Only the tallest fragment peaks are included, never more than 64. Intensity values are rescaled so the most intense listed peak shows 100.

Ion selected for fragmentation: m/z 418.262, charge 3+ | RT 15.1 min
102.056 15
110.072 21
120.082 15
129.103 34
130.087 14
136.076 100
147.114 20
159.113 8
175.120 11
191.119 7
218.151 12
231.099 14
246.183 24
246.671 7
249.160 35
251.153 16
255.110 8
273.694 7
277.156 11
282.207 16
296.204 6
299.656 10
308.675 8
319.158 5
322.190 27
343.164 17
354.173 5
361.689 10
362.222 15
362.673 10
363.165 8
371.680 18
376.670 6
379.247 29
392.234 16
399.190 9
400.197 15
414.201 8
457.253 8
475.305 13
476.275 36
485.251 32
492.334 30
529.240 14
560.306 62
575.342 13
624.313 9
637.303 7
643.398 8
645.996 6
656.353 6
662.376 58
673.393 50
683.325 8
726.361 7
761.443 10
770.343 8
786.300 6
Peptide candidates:
1. KLHLVSVTEVK, probability 0.99
Formula: C57H101N15O16
Calculated monoisotopic mass: 1251.7551 Da
Share of listed intensity explained: 34%
Source protein: Crp/Fnr family transcriptional regulator (C3Y92_13465, A0A4P6HN54)
Residues: 185-195
Order not fixed by the main ion series: K1-H3, T8-E9
Explained peaks: y_1 at 147.114, y_2 at 246.183, y_4 at 476.275, y_5 at 575.342, y_6 at 662.376, y_7 at 761.443, b_3 at 379.247, b_4 at 492.334, b_4²⁺ at 246.671, b_5²⁺ at 296.204, y_1-H2O at 129.103, y_1-NH3 at 130.087, b_3-NH3 at 362.222, b_4-NH3 at 475.305, immonium E at 102.056, immonium H at 110.072

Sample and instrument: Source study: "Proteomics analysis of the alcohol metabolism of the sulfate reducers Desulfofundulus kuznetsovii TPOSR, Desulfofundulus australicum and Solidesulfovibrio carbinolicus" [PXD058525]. Proteolytic enzyme: trypsin. MS/MS on Orbitrap Exploris 480, fragmentation by HCD.